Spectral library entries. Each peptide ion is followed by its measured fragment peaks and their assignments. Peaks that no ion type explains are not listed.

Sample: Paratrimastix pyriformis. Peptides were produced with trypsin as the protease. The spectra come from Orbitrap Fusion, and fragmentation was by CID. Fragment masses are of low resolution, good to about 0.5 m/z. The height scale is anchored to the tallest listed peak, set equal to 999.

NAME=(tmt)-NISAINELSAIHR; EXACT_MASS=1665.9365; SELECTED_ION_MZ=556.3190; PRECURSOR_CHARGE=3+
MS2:
	583.3;999 [y5+]
	615.5;634 [b4+]
	728.5;598 [b5+]
	486.4;518 [b7++]
	696.4;435 [y6+]
	550.4;329 [p-H2O+++]
	496.3;298 [y4+]
	470.2;277 [y8++]
	971.5;269 [b7+]
	425.3;248 [y3+]
	747.1;210 [b12++]
	939.4;199 [y8+]
	544.3;181 [b3+]
	312.2;168 [y2+]
	613.0;161 [b10-H2O++]
	543.0;159 [b8++]
	842.5;155 [b6+]
	526.6;139 [y9++]
	584.4;126 [y5+ iso1]
	348.8;120 [y6++]
	577.3;108 [b9-H2O++]
	586.4;100 [b9++]
	697.5;89 [y6+ iso1]
	421.8;85 [b6++]
	457.3;79 [b2+]
	175.1;77 [y1+]
	729.6;71 [b5+ iso1]
	616.4;62 [b4+ iso1]
	972.6;51 [b7+ iso1]
	565.3;46 [y5-H2O+]
	940.5;37 [y8+ iso1]
	843.5;34 [b6+ iso1]
	497.2;34 [y4+ iso1]
	1084.6;32 [b8+]
//
Match confidence: near certain